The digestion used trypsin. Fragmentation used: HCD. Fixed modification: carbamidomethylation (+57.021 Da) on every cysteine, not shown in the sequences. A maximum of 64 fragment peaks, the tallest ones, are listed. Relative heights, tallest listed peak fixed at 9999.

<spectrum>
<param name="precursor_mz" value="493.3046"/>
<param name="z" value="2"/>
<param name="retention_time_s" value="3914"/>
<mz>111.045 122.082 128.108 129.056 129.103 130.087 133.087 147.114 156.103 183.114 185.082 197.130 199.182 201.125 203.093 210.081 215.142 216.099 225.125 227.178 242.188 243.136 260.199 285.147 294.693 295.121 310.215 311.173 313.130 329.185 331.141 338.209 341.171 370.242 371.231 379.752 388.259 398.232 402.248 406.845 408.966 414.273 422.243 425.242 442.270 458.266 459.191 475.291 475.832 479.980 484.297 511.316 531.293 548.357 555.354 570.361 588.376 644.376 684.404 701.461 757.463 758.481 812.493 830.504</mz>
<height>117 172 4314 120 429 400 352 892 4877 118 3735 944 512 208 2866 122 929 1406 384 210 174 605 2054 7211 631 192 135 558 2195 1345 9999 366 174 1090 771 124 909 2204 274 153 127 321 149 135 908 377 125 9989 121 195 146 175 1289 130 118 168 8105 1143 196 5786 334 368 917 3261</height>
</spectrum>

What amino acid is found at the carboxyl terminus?
The residue is lysine (K).

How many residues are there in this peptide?
Its length is 8 residues.

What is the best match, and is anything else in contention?
[Acetyl]-LELISQLK
Probability correct: 98%

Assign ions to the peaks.
y1+ +K = 147.11; y2+ +L = 260.20; y3+ +Q = 388.26; y4+ +S = 475.29; y5+ +I = 588.38; y5++ = 294.69; y6+ +L = 701.46; y7+ +E = 830.50; b1+ +[Acetyl]-L = 156.10; b2+ +E = 285.15; b3+ +L = 398.23; b4+ +I = 511.32; y1-H2O+ = 129.10; y1-NH3+ = 130.09; y2-H2O+ = 242.19; y3-NH3+ = 371.23; y4-NH3+ = 458.27; y5-H2O+ = 570.36; y7-H2O+ = 812.49; a1+ = 128.11; p-H2O++ = 484.30; int(IS-H2O) = 183.11; int(LI-CO) = 199.18; int(IS) = 201.13; int(EL-CO) = 215.14; int(SQ) = 216.10; int(EL-H2O) = 225.13; int(LI) = 227.18; int(EL) = 243.14; int(ISQ-H2O) = 311.17; int(ISQ) = 329.19; int(LISQ) = 442.27

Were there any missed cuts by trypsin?
No missed cleavages.

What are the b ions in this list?
b1, b2, b3 and b4.